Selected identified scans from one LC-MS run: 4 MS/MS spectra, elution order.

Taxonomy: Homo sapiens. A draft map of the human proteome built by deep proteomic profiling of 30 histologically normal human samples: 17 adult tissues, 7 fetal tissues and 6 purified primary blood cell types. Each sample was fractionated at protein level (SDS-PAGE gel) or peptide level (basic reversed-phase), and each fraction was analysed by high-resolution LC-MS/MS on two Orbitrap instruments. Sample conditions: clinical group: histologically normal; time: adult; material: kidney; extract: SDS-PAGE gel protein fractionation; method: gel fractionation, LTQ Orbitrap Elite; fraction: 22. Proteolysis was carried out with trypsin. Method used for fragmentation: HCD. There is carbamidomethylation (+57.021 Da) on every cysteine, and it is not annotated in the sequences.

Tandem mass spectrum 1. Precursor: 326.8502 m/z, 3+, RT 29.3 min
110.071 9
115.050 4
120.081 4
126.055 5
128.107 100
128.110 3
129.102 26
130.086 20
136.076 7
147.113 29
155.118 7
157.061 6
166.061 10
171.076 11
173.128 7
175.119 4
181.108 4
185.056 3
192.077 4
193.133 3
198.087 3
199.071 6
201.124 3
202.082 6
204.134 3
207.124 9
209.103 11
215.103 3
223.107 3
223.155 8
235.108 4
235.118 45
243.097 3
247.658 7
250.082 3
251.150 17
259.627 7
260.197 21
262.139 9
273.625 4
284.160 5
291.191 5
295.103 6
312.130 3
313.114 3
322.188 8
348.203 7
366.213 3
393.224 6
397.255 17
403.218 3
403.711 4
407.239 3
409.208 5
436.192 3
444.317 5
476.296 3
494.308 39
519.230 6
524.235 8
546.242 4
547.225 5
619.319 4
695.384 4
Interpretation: [Acetyl]-LQSNPHLK
Chance of being right: 0.99
Precursor error: -0.7 ppm
Backbone bonds with an ion: 5 of 7
Fragment matches: 110.071 -> imm H, 128.107 -> a1+, 129.102 -> y1-H2O+, 130.086 -> y1-NH3+, 147.113 -> y1+, 202.082 -> int(SN), 207.124 -> int(PH-CO), 223.155 -> int(HL-CO), 235.118 -> int(PH), 247.658 -> y4++, 251.150 -> int(HL), 260.197 -> y2+, 284.160 -> b2+, 348.203 -> int(PHL), 397.255 -> y3+, 403.218 -> y7-H2O++, 403.711 -> y7-NH3++, 436.192 -> int(SNPH), 476.296 -> y4-H2O+, 494.308 -> y4+, 695.384 -> y6+

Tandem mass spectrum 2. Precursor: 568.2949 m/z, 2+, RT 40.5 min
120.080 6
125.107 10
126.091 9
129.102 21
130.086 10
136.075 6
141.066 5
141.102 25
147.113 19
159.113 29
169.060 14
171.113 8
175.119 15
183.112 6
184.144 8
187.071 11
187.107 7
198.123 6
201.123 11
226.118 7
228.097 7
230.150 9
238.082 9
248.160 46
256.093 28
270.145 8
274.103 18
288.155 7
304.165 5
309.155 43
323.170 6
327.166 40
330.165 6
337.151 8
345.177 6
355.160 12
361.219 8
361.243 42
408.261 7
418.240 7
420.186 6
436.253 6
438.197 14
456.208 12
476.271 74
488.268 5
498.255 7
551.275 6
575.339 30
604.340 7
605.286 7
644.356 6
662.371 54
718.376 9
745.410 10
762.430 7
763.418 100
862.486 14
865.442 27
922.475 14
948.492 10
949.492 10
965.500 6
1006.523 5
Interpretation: EGSVTSVN[Deamidated]LTK
Chance of being right: 0.99
Precursor error: -1.4 ppm
Backbone bonds with an ion: 9 of 10
Fragment matches: 129.102 -> y1-H2O+, 130.086 -> y1-NH3+, 147.113 -> y1+, 159.113 -> int(SV-CO), 169.060 -> b2-H2O+, 183.112 -> int(VT-H2O), 187.071 -> b2+, 187.107 -> int(SV), 201.123 -> int(VT), 230.150 -> y2-H2O+, 248.160 -> y2+, 256.093 -> b3-H2O+, 270.145 -> int(SVT-H2O), 274.103 -> b3+, 288.155 -> int(SVT), 330.165 -> int(N[Deamidated]LT), 345.177 -> int(GSVT), 355.160 -> b4-H2O+, 361.243 -> y3+, 456.208 -> b5-H2O+, 476.271 -> y4+, 575.339 -> y5+, 644.356 -> y6-H2O+, 662.371 -> y6+, 745.410 -> y7-H2O+, 763.418 -> y7+, 862.486 -> y8+

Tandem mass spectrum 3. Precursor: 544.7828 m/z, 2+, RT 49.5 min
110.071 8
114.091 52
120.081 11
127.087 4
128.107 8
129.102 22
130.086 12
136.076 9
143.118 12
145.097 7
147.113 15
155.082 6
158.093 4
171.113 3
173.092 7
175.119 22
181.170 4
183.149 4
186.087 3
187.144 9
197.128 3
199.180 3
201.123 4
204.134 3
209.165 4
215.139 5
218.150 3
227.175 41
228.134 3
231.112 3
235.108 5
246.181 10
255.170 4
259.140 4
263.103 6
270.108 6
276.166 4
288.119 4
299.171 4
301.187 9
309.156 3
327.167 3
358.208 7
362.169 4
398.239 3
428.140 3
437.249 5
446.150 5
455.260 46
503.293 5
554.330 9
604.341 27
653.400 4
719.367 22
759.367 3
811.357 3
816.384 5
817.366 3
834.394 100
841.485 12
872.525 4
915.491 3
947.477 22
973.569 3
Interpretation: [Acetyl]-VIDDTNITR
Chance of being right: 0.99
Precursor error: +0.1 ppm
Backbone bonds with an ion: 7 of 8
Fragment matches: 114.091 -> a1+, 158.093 -> y1-NH3+, 175.119 -> y1+, 187.144 -> int(IT-CO), 197.128 -> int(IT-H2O), 215.139 -> int(IT), 227.175 -> a2+, 228.134 -> int(NI), 255.170 -> b2+, 259.140 -> y2-NH3+, 276.166 -> y2+, 446.150 -> int(DDTN), 503.293 -> y4+, 604.341 -> y5+, 719.367 -> y6+, 816.384 -> y7-H2O+, 817.366 -> y7-NH3+, 834.394 -> y7+, 947.477 -> y8+

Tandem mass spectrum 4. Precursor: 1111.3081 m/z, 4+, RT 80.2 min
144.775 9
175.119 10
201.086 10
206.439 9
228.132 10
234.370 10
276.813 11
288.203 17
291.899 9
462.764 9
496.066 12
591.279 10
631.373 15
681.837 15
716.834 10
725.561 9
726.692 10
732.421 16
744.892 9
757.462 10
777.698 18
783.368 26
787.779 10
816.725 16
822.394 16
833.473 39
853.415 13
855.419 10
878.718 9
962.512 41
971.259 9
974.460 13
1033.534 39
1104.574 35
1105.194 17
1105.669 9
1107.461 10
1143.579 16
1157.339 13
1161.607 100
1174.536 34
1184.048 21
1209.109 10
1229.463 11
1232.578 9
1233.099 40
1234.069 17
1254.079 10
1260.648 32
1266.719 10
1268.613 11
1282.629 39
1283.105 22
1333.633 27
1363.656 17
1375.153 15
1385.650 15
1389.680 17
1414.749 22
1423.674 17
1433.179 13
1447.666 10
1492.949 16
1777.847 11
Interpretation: KNREELDKYWSQQIEESTTVVTTQSAEVGAAETTLTELR at M+1
Chance of being right: 0.90
Backbone bonds with an ion: 13 of 38
Fragment matches: 175.119 -> y1+, 201.086 -> int(AE), 228.132 -> int(VGA), 288.203 -> y2+, 631.373 -> y5+, 681.837 -> b10++, 716.834 -> b11-NH3++, 732.421 -> y6+, 822.394 -> b20+++, 833.473 -> y7+, 853.415 -> b13++, 855.419 -> b21+++, 962.512 -> y8+, 1033.534 -> y9+, 1104.574 -> y10+, 1143.579 -> y11-H2O+, 1161.607 -> y11+, 1233.099 -> b20++, 1282.629 -> b21++, 1375.153 -> b23-NH3++